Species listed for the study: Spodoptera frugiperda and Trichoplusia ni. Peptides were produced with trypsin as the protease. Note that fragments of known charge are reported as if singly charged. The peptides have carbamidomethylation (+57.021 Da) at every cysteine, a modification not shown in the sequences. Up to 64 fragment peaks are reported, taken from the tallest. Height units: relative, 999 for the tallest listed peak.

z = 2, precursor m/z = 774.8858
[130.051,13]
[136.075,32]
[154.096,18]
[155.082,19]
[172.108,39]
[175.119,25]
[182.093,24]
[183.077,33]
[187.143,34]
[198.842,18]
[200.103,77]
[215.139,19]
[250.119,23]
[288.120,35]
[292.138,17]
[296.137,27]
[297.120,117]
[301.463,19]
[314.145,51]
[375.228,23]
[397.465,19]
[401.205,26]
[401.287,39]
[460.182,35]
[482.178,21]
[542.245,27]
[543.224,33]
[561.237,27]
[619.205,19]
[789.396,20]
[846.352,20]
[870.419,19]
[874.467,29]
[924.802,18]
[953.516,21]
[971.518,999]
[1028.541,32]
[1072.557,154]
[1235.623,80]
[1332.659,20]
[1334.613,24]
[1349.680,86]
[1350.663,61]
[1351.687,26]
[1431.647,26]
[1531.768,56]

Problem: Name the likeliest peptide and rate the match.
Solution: QANYTPTEQDILR [99%]

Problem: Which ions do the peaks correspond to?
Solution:
971.52: y8
1072.56: y9
297.12: b3-NH3
1349.68: y11
1235.62: y10
200.10: b2
314.15: b3
401.29: y3
172.11: a2
460.18: b4-NH3
183.08: b2-NH3
136.08: imm Y
874.47: y7
296.14: b3-H2O
561.24: b5-NH3
175.12: y1
182.09: b2-H2O
953.52: y8-H2O
1332.66: y11-NH3

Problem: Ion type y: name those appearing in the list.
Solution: y1, y3, y7, y8, y9, y10 and y11.

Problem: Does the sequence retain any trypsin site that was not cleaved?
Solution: Missed sites: 0.

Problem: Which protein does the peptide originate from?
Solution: Guanine nucleotide-binding protein G(s) subunit alpha (LOC113494278, A0A7E5VJ79, Trichoplusia ni), residues 172 to 184.